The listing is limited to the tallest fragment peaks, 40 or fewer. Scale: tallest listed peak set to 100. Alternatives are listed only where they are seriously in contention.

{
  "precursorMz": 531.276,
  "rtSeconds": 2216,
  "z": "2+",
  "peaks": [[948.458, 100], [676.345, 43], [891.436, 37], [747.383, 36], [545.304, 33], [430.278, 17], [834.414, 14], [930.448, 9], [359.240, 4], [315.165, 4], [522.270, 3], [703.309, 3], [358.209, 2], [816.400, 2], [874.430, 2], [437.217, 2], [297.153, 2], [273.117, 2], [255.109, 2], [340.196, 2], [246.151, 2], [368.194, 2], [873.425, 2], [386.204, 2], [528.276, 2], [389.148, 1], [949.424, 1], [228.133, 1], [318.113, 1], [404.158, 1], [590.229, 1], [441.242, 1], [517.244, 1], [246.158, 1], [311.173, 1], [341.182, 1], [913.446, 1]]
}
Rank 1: IGGSAMDAIAR
How sure: 99%
Chemical formula: C43H76N14O15S
Calculated mass: 1060.5335 Da
Intensity explained: 95%
Bond coverage: 9 of 10
Protein: ATP synthase subunit c (atpE, A0A1B2TZ51)
Location: 24-34
Measured neutral mass: 1060.537 Da
Order not shown by the fragments: A10-R11
Labelled peaks: b3 at 228.133, y2 at 246.158, b4-H2O at 297.153, b4 at 315.165, int(AMD) at 318.113, a5 at 358.209, y3 at 359.240, b5-H2O at 368.194, b5 at 386.204, int(AMDA) at 389.148, y4 at 430.278, y9-H2O++ at 437.217, b6 at 517.244, precursor-H2O++ at 522.270, y5-NH3 at 528.276, y5 at 545.304, y6 at 676.345, b8 at 703.309, y7 at 747.383, b9 at 816.400, y8 at 834.414, y9-H2O at 873.425, y9 at 891.436, y10-H2O at 930.448, y10 at 948.458

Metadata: The sample is from Flavobacterium johnsoniae. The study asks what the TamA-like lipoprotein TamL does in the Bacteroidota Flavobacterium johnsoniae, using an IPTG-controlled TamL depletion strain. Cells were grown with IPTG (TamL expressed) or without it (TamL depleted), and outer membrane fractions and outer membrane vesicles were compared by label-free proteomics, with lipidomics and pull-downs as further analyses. Experimental condition: medium: CYE medium. Proteolysis was carried out with trypsin. These spectra were measured on timsTOF Pro.